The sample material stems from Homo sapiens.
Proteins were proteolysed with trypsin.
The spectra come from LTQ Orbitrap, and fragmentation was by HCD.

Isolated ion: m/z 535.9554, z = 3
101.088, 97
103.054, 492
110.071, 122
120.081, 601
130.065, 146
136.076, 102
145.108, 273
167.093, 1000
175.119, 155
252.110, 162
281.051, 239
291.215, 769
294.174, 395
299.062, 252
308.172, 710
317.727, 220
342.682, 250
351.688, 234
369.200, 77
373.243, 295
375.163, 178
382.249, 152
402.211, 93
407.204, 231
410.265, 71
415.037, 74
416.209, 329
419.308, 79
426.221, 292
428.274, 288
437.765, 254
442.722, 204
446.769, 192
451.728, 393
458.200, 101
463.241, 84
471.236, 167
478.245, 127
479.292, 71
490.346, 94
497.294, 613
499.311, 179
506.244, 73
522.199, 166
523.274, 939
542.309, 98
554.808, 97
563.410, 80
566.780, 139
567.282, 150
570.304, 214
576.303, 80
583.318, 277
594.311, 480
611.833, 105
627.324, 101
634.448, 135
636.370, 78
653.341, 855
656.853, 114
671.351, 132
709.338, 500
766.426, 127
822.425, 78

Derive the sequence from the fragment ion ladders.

Given a precursor m/z of 535.9554 and a charge of 3+, the neutral mass equals 1604.844 Da.

From a start of water plus a proton (19.018), the y ions read from the C-terminal end:
y1 175.119: +156.101 = R
y2 369.200: +194.081 = H(+57.02)
y3 426.221: +57.021 = G
y4 523.274: +97.053 = P
y5 594.311: +71.037 = A
y6 709.338: +115.027 = D
y7 822.425: +113.087 = L/I
Delta (MH+ - last y): 783.43 = an unresolved gap

b ions, from the N-terminus, starting at a proton (1.007):
b1 308.172: +307.165 = Y with the terminal +144.10
b2 471.236: +163.064 = Y
b3 570.304: +99.068 = V
b4 671.351: +101.047 = T

From b 671.351, y 822.425 and the neutral mass: 113.08 = L/I

Answer: the peptide is [iTRAQ4plex]-YYVTIIDAPGH[Carbamidomethyl]R, with calculated mass 1604.843 Da. These steps cannot tell L from I.

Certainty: high, 90%
Ion assignments:
- y1, 175.119
- y2, 369.200
- y3, 426.221
- y4, 523.274
- y5, 594.311
- y6, 709.338
- y7, 822.425
- b1, 308.172
- b2, 471.236
- b3, 570.304
- b4, 671.351
- y4-NH3, 506.244
- b4-H2O, 653.341
- b5-H2O, 766.426
- a3, 542.309
- Imm-H, 110.071
- Imm-Y, 136.076
- intact tag, 145.108